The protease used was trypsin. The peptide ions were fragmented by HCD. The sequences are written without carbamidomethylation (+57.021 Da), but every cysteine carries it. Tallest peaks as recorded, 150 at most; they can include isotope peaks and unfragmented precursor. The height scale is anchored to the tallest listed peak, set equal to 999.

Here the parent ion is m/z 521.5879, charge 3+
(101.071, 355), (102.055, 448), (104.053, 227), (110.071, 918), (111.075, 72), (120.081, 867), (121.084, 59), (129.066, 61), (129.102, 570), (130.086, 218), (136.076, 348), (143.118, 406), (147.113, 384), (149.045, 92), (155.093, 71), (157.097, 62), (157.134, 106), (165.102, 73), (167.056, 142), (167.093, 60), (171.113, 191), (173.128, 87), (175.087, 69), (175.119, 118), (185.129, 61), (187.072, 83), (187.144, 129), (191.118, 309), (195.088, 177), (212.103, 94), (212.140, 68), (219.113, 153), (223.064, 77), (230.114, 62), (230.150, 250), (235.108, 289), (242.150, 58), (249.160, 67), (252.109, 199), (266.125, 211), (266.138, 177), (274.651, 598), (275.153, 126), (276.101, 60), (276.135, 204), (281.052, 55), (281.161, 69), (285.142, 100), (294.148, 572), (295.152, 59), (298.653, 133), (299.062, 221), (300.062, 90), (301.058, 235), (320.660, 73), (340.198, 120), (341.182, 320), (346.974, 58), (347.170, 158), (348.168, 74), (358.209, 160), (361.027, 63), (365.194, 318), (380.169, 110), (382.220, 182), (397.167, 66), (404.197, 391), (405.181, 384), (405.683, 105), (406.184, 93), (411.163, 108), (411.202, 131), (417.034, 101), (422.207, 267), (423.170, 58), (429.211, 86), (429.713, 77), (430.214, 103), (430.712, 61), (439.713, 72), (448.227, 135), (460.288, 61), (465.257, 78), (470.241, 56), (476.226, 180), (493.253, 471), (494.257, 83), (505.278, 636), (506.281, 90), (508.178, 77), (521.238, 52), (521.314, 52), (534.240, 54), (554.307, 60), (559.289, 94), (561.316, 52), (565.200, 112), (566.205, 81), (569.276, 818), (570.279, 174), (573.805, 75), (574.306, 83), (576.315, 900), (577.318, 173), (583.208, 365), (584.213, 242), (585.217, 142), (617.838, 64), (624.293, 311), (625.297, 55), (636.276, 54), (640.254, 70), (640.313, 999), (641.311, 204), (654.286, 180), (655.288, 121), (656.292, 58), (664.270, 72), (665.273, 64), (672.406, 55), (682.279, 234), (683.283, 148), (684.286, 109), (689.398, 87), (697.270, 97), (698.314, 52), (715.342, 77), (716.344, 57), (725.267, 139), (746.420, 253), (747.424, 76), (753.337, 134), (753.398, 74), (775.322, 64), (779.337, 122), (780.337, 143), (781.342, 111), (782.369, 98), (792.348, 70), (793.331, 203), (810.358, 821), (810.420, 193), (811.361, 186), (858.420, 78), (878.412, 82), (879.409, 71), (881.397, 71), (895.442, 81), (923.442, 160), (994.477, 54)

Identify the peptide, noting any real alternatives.
LNHQMEGLAFQM[Oxidation]K, confident

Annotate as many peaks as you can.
[(101.071, "immonium Q"), (102.055, "immonium E"), (104.053, "immonium M"), (110.071, "immonium H"), (111.075, "immonium H 13C"), (120.081, "immonium F"), (121.084, "immonium F 13C"), (129.102, "y1-H2O+"), (130.086, "y1-NH3+"), (147.113, "y1+"), (230.150, "y2-CH4SO+"), (242.150, "int GLA"), (285.142, "y4++"), (294.148, "y2+"), (295.152, "y2+ 13C"), (320.660, "y5++"), (347.170, "int AFQ"), (348.168, "b3-NH3+"), (358.209, "y3-CH4SO+"), (365.194, "b3+"), (380.169, "int NHQ"), (397.167, "b7-NH3++"), (404.197, "y3-H2O+"), (405.181, "y3-NH3+"), (406.184, "y3-NH3+ 13C"), (422.207, "y3+"), (423.170, "int FQM[Oxidation]"), (465.257, "a4+"), (476.226, "b4-NH3+"), (493.253, "b4+"), (494.257, "b4+ 13C"), (505.278, "y4-CH4SO+"), (506.281, "y4-CH4SO+ 13C"), (569.276, "y4+"), (570.279, "y4+ 13C"), (576.315, "y5-CH4SO+"), (577.318, "y5-CH4SO+ 13C"), (624.293, "b5+"), (625.297, "b5+ 13C"), (640.313, "y5+"), (641.311, "y5+ 13C"), (689.398, "y6-CH4SO+"), (746.420, "y7-CH4SO+"), (747.424, "y7-CH4SO+ 13C"), (753.337, "b6+"), (753.398, "y6+"), (792.348, "b7-H2O+"), (793.331, "b7-NH3+"), (810.358, "b7+"), (810.420, "y7+"), (811.361, "b7+ 13C"), (895.442, "a8+"), (923.442, "b8+"), (994.477, "b9+")]

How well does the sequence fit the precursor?
Since the calculated m/z is 521.5866, the error works out to +2.4 ppm.

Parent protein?
Apolipoprotein A-IV (Apoa4, P06728), residues 234 to 246.

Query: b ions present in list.
b3, b4, b5, b6, b7, b8 and b9.